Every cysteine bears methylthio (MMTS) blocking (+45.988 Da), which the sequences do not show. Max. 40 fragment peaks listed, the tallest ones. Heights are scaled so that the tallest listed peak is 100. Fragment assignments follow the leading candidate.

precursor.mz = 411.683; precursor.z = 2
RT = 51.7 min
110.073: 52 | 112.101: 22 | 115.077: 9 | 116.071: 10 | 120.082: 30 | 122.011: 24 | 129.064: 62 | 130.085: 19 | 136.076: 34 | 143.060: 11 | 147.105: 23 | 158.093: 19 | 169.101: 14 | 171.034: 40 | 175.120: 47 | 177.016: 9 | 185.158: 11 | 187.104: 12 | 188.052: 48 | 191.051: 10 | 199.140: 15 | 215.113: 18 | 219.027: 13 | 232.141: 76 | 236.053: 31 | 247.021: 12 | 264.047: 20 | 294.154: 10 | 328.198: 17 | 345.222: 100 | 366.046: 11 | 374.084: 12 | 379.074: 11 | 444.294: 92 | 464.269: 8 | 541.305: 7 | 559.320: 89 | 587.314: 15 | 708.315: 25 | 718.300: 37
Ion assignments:
158.093 → y1-17
175.120 → y1
215.113 → y2-17
232.141 → y2
236.053 → a2
247.021 → b2-17
264.047 → b2
328.198 → y3-17
345.222 → y3
379.074 → b3
444.294 → y4
541.305 → y5-18
559.320 → y5
708.315 → y6
Proposed sequence: NCDVLGR
Certainty: secure, 99%
Mods: only the fixed ones | Chemical formula: C31H55N11O11S2 | Matched intensity: 50% | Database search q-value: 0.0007 | Precursor neutral mass: 821.351 Da | Order not shown by the fragments: none

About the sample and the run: Species of origin: Solanum tuberosum. Recorded for this sample: material: tuber tissue. The peptides come from proteins digested with trypsin. Measured on Q Exactive.